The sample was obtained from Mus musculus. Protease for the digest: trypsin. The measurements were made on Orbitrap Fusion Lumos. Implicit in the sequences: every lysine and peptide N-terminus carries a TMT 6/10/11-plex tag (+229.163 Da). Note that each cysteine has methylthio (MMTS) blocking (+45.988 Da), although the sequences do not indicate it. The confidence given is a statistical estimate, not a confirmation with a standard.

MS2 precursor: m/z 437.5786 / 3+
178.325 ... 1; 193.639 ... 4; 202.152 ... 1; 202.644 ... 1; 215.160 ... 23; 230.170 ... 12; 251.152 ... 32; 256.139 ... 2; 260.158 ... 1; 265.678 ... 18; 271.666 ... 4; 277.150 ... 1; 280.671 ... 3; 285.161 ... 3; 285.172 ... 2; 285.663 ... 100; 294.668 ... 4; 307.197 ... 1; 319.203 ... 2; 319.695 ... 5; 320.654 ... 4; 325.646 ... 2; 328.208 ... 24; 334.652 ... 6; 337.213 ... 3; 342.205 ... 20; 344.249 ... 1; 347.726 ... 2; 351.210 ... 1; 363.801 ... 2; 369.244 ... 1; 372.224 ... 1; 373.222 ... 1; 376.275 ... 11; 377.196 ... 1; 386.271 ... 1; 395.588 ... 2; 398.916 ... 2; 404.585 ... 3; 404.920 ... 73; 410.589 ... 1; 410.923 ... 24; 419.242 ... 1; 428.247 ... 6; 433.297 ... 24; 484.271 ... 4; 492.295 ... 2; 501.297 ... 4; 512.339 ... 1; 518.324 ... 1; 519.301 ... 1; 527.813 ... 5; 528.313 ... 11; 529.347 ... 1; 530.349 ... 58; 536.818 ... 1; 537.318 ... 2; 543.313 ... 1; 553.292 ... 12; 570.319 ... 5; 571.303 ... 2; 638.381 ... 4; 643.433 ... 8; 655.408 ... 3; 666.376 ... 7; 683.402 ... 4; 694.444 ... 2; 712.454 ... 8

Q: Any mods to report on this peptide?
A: Yes, as follows: phosphorylation on S3.

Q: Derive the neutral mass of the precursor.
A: With 1.00728 as the proton mass, (m/z − 1.00728) × 3 = 1309.714 Da.

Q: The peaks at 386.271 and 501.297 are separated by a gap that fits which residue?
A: The two peaks differ by 115.026; this matches aspartate (D), residue mass 115.027.

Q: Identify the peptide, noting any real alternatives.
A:
1) RDS[+79.9663]LPGK (prob. 0.99)

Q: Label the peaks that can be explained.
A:
285.66: b3-H3PO4++
404.92: p-H3PO4+++
530.35: y3+
251.15: b2++
433.30: y2+
342.21: b4-H3PO4++
265.68: y3++
230.17: tag ion
376.28: y1+
712.45: y5-H3PO4+
643.43: y4+
334.65: b3++
570.32: b3-H3PO4+
501.30: b2+
484.27: b2-NH3+
193.64: b1++
683.40: b4-H3PO4+
325.65: b3-H2O++
386.27: b1+
419.24: b6-H3PO4++
512.34: y3-H2O+